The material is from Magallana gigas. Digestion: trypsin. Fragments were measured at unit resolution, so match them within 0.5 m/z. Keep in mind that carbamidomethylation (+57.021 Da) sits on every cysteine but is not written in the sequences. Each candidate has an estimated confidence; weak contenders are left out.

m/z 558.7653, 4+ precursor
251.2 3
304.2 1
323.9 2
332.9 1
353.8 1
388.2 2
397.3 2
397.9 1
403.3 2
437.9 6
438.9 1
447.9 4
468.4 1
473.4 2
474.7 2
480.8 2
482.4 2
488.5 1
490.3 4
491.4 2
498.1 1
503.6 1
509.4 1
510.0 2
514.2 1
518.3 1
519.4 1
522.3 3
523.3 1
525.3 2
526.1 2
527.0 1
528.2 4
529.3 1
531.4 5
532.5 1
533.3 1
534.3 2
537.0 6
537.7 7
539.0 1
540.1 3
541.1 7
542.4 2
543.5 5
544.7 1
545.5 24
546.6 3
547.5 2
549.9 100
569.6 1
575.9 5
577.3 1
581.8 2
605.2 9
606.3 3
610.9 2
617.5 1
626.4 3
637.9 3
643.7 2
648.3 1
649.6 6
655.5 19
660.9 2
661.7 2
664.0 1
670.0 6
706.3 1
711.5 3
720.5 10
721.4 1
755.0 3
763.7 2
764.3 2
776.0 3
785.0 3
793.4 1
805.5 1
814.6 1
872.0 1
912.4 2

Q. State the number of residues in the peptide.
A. Length: 20 residues.

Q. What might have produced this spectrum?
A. {"LHPQTSETSSKENSTDSVER": "99%"}

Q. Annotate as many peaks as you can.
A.
251.2 → b2
490.3 → y4
605.2 → y5
606.3 → y5 isotope
626.4 → y11(2+)
670.0 → y12(2+)
720.5 → y13(2+) or b13(2+)
785.0 → y14(2+)